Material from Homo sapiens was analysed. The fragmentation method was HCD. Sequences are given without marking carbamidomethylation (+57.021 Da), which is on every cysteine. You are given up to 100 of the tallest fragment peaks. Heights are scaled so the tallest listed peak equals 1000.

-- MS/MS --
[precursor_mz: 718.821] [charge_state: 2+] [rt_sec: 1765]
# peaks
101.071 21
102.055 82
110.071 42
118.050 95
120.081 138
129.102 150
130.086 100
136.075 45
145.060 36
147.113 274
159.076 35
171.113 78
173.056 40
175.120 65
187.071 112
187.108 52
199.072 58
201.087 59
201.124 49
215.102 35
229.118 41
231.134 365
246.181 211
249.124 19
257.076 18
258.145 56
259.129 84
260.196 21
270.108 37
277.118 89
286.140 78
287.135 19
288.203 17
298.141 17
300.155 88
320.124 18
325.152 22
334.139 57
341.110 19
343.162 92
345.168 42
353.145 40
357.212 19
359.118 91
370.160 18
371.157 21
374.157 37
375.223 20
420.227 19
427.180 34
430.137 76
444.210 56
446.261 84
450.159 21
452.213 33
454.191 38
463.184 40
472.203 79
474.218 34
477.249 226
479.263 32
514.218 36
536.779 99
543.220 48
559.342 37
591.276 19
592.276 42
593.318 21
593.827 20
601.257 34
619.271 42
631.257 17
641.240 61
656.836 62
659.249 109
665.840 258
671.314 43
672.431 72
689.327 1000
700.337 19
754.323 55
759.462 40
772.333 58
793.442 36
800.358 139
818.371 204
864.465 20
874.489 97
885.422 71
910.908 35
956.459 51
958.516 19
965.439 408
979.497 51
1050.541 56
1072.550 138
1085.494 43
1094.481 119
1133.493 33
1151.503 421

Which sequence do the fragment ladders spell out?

Neutral precursor mass: 1435.627 Da, from m/z 718.821 at charge 2+.

y ions: C-terminus first, starting mass water plus a proton (19.018):
y1 147.113: +128.095 = K
y2 260.196: +113.083 = L/I
y3 420.227: +160.031 = C(+57.02)
y4 477.249: +57.022 = G
y5 592.276: +115.027 = D
y6 689.327: +97.051 = P
y7 818.371: +129.044 = E
y8 965.439: +147.068 = F
y9 1094.481: +129.042 = E
y10 1151.503: +57.022 = G
End of the y ladder to MH+: 285.13 = a gap that fits E + R, or V + W (order open)

Take a proton (1.007) as the start and read the b series from the N-terminus:
b2 173.056: +172.049 = a gap that fits D + G (order open)
b3 286.140: +113.084 = L/I
b4 343.162: +57.022 = G
b5 472.203: +129.041 = E
b6 619.271: +147.068 = F

These steps get as far as [172.049 Da]LGEFEPDGCLK, leaving the gaps open. Read L as L or I.

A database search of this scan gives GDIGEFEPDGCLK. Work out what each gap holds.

GD accounts for the 172.049 gap (calc. 172.048).
Its calculated mass is 1435.629 Da, and the precursor gives 1435.627.

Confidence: 99%
Assignments:
ion	m/z
y(1)	147.11
y(2)	260.20
y(3)	420.23
y(4)	477.25
y(5)	592.28
y(6)	689.33
y(6)(2+)	345.17
y(7)	818.37
y(8)	965.44
y(9)	1094.48
y(10)	1151.50
b(2)	173.06
b(3)	286.14
b(4)	343.16
b(5)	472.20
b(6)	619.27
y(1)-H2O	129.10
y(1)-NH3	130.09
y(6)-H2O	671.31
y(7)-H2O	800.36
y(8)-H2O(2+)	474.22
y(10)-H2O	1133.49
b(4)-H2O	325.15
b(5)-H2O	454.19
b(6)-H2O	601.26
a(2)	145.06
a(3)	258.15
a(5)	444.21
a(6)	591.28
internal GE-CO	159.08
internal IG	171.11
internal GE	187.07
internal DI-CO	201.12
internal DI	229.12
internal EF-CO	249.12
internal PDG	270.11
internal EF	277.12
internal IGE	300.16
internal GEF	334.14
internal PDGC	430.14
internal GEFE	463.18
internal PDGCL	543.22
imm(E)	102.06
imm(F)	120.08